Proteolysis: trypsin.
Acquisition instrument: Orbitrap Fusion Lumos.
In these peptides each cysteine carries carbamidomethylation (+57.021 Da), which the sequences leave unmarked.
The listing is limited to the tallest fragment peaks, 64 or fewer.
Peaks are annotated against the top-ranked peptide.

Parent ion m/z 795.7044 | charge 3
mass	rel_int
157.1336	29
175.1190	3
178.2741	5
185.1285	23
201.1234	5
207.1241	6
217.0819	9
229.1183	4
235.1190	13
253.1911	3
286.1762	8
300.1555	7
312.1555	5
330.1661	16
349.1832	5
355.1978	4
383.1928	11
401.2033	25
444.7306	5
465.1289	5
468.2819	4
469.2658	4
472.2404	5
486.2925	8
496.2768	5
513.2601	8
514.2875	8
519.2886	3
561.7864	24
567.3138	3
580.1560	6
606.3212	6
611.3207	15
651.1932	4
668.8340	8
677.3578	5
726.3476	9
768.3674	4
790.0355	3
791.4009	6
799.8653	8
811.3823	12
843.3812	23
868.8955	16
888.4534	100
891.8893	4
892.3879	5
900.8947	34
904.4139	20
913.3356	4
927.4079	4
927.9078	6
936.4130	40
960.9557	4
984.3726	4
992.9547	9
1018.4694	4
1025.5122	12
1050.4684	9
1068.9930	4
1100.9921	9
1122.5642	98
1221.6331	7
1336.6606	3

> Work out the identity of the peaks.
m/z 888.4534: y9
m/z 1122.5642: y11
m/z 936.4130: y18++
m/z 900.8947: y17++
m/z 157.1336: a2
m/z 401.2033: b4
m/z 561.7864: y11++
m/z 185.1285: b2
m/z 843.3812: y16++
m/z 904.4139: y18-CH4SO++
m/z 330.1661: LTD internal
m/z 868.8955: y17-CH4SO++
m/z 611.3207: y12++
m/z 235.1190: PH internal
m/z 1025.5122: y10
m/z 811.3823: y16-CH4SO++
m/z 383.1928: b4-H2O
m/z 992.9547: y19++
m/z 1100.9921: y21++
m/z 217.0819: TD internal
m/z 726.3476: y14++
m/z 1050.4684: y20++
m/z 486.2925: a5
m/z 799.8653: y15++
m/z 513.2601: y10++
m/z 668.8340: y13++
m/z 286.1762: b3
m/z 514.2875: b5
m/z 300.1555: DLA internal
m/z 1221.6331: y12
m/z 606.3212: y6
m/z 791.4009: y8
m/z 207.1241: PH-CO internal
m/z 927.9078: y18-NH3++
m/z 465.1289: DSM(ox)D internal
m/z 312.1555: DVP internal
m/z 496.2768: b5-H2O
m/z 444.7306: y9++
m/z 349.1832: y3
m/z 201.1234: DL-CO internal
m/z 892.3879: y17-NH3++
m/z 677.3578: y7
m/z 1068.9930: y21-CH4SO++
m/z 960.9557: y19-CH4SO++
m/z 1018.4694: y20-CH4SO++
m/z 229.1183: DL internal
m/z 927.4079: y18-H2O++
m/z 891.8893: y17-H2O++
m/z 567.3138: b6-H2O
m/z 1336.6606: y13
m/z 790.0355: precursor-NH3+++
m/z 519.2886: y5
m/z 175.1190: y1

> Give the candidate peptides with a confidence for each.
{"ALTDLADSM(ox)DDVPHPNASAVSSR": "99%"}

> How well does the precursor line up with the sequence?
Against the calculated m/z of 795.7044, the error is 0.0 ppm.